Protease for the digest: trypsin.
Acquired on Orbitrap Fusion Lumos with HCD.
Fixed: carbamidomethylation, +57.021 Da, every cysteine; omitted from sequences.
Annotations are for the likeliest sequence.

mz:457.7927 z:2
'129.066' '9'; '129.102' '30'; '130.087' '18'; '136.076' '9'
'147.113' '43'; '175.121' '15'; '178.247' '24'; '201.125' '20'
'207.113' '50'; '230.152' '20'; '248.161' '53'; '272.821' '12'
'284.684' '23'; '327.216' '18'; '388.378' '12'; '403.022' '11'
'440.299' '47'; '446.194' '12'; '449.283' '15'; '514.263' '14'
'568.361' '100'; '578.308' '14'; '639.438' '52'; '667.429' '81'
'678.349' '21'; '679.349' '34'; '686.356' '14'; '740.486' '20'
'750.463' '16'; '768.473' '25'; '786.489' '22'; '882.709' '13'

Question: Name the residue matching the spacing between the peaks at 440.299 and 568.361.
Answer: The distance between the peaks is 128.062, which fits the residue mass of glutamine (Q), 128.059.

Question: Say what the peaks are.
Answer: y1-H2O (129.102); y1-NH3 (130.087); y1 (147.113); VT internal (201.125); y2-H2O (230.152); y2 (248.161); b5 2+ (284.684); b3 (327.216); b4 (440.299); p-NH3 2+ (449.283); b5 (568.361); a6 (639.438); b6 (667.429); a7 (740.486); b7-H2O (750.463); b7 (768.473)

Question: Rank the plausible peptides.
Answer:
1. RVAIQVTK, probability 0.98

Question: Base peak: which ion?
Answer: Identity of m/z 568.361: b5 - the first 5 residues (RVAIQ), charge 1+.